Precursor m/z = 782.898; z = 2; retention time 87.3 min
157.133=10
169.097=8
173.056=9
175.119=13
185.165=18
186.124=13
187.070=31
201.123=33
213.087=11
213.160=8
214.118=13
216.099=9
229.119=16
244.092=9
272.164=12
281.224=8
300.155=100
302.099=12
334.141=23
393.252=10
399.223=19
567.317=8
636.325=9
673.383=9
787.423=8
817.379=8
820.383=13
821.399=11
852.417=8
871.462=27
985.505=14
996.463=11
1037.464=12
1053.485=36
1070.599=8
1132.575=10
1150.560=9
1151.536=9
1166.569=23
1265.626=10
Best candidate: DAIVLGGSTDNEFVK
P(correct): 99%
Share of listed intensity explained: 50%
Cleavages seen: 8 of 14
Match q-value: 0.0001
Taxon: Cupriavidus metallidurans
Observed mass: 1563.781 Da
Stretches of unproven order: D1-A2, G7-S8, T9-D10, N11-E12, F13-K15
Marked peaks:
300.16  b3+
1053.49  y10+
187.07  b2+
1166.57  y11+
399.22  b4+
185.17  int(IV-CO)
272.16  a3+
996.46  y9+
393.25  y3+
1265.63  y12+
216.10  int(NE-CO)
244.09  int(NE)
636.33  y5+
852.42  y7+
213.16  int(IV)

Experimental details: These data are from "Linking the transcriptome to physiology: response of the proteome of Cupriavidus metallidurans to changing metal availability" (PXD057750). Species: Cupriavidus metallidurans CH34. Sample details: medium: Tris-buffered mineral salt medium with sodium gluconate. Proteolysis was carried out with trypsin. Fragment spectra were generated by HCD and measured on Orbitrap Exploris 480.